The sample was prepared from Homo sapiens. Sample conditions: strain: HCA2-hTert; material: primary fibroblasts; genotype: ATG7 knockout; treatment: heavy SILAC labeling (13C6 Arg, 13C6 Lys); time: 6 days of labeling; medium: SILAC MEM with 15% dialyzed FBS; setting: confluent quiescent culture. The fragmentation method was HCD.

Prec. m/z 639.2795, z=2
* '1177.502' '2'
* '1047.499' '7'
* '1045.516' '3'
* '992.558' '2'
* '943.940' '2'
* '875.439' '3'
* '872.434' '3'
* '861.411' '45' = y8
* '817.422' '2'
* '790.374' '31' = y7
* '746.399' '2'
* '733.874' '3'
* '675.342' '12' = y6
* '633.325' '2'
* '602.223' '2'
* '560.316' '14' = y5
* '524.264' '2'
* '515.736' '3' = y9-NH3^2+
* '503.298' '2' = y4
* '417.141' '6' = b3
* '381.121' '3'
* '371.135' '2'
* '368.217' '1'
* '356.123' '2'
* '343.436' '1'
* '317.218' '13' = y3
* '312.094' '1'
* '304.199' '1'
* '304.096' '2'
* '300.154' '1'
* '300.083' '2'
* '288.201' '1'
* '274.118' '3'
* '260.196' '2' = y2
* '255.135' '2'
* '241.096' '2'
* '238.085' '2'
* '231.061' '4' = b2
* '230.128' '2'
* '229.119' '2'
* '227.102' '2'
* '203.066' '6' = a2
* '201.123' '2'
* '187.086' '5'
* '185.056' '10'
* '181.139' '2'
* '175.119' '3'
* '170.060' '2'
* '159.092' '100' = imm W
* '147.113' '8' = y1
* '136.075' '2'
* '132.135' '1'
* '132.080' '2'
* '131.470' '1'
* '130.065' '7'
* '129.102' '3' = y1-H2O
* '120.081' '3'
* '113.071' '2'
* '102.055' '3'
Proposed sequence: DDWAN[Deamidated]DGWGLK
Conf.: 90%
Modifications: deamidation on N5 | Precursor error: +6.6 ppm | Backbone bonds with an ion: 9 of 10 | Source protein: Calnexin (CANX, P27824) | Order not fixed by the main ion series: none